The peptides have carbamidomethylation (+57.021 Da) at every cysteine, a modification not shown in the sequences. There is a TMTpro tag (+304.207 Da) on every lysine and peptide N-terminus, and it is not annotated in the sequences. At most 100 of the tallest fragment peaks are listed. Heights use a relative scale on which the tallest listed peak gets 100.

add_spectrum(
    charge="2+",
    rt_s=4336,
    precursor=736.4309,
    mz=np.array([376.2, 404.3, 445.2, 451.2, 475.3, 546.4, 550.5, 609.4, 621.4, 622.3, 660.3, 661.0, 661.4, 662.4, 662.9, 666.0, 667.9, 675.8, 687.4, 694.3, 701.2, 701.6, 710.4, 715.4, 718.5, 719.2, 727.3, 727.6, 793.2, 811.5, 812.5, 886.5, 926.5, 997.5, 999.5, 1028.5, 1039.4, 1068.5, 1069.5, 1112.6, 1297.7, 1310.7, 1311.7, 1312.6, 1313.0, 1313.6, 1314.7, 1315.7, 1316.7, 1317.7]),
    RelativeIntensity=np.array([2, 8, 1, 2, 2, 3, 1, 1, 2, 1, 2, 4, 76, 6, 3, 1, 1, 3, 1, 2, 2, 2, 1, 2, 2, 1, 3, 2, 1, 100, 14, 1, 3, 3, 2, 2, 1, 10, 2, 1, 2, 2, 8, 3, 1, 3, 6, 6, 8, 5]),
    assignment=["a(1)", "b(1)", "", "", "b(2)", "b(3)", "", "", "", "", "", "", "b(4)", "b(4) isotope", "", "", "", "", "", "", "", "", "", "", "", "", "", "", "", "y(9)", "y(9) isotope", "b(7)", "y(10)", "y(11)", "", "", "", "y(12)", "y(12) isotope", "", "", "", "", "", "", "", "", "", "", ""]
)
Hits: {"VAADPGALLGGAR": "99%"}
Modifications: only the fixed ones; Chemical formula: C58[13C]7H111N17[15N]2O19; Precursor error: -0.5 ppm; Explained intensity: 71%; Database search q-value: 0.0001; Protein: Putative peptidase (KY5_5229c, A0A291QFF3); Residues whose order the peaks leave open: P5-A7, L8-R13

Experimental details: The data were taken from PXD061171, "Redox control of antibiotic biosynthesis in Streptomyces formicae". The sample derives from Streptomyces formicae. Experimental condition: material: whole-cell biomass; medium: SFM agar; time: 5 days growth. The proteins underwent trypsin digestion. Run on Orbitrap Eclipse, fragmented with CID. MS2 resolution: low (0.5 m/z tolerance).